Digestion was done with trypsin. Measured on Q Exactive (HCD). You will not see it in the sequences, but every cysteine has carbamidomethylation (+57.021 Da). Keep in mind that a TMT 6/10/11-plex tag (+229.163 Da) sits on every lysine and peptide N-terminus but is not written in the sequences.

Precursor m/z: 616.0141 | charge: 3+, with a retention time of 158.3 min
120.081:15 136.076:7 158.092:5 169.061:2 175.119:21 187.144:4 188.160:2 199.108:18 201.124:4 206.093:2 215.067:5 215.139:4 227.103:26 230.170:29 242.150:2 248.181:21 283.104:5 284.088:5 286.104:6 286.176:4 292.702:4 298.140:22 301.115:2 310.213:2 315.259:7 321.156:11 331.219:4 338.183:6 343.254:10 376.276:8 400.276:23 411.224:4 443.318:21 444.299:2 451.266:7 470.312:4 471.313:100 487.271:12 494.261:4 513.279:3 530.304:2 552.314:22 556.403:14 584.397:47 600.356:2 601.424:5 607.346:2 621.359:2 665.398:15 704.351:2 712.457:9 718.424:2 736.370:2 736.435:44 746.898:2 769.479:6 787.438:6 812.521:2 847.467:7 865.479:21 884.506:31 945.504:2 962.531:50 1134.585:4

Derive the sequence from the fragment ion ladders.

For the precursor at m/z 616.0141 in charge state 3+, the neutral mass is 1845.020 Da.

y ladder (C-terminus first), start = water + proton (19.018):
y1 175.119: +156.101 = R
y2 338.183: +163.064 = Y
y3 451.266: +113.083 = L/I
y4 552.314: +101.048 = T
y5 665.398: +113.084 = L/I
y6 736.435: +71.037 = A
y7 865.479: +129.044 = E
y8 962.531: +97.052 = P
y10 1134.585: +172.054 = a gap that may be D + G (this step gives no order)
Intact peptide (MH+) less the final y ion: 711.44 = an unassigned stretch

The b series is read from the N-terminus and starts from a proton (1.007):
b1 343.254: +342.247 = L/I with the terminal +229.16
b2 400.276: +57.022 = G
b3 471.313: +71.037 = A
b4 584.397: +113.084 = L/I
b5 712.457: +128.060 = Q
b6 769.479: +57.022 = G
b7 884.506: +115.027 = D

Result: LGALQGDPEALTLYR, 1845.020 Da (calculated). Telling L from I takes more than these masses.

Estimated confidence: near certain
Annotated peaks: [(175.119, "y1+"), (338.183, "y2+"), (451.266, "y3+"), (552.314, "y4+"), (665.398, "y5+"), (736.435, "y6+"), (865.479, "y7+"), (962.531, "y8+"), (1134.585, "y10+"), (343.254, "b1+"), (400.276, "b2+"), (471.313, "b3+"), (584.397, "b4+"), (712.457, "b5+"), (769.479, "b6+"), (884.506, "b7+"), (158.092, "y1-NH3+"), (321.156, "y2-NH3+"), (718.424, "y6-H2O+"), (847.467, "y7-H2O+"), (945.504, "y8-NH3+"), (315.259, "a1+"), (443.318, "a3+"), (556.403, "a4+"), (187.144, "int LT-CO"), (199.108, "int PE-CO"), (215.139, "int LT"), (227.103, "int PE"), (242.150, "int LQ"), (286.176, "int ALT"), (298.140, "int PEA"), (301.115, "int QGD"), (411.224, "int PEAL"), (136.076, "Y immonium"), (230.170, "tag ion")]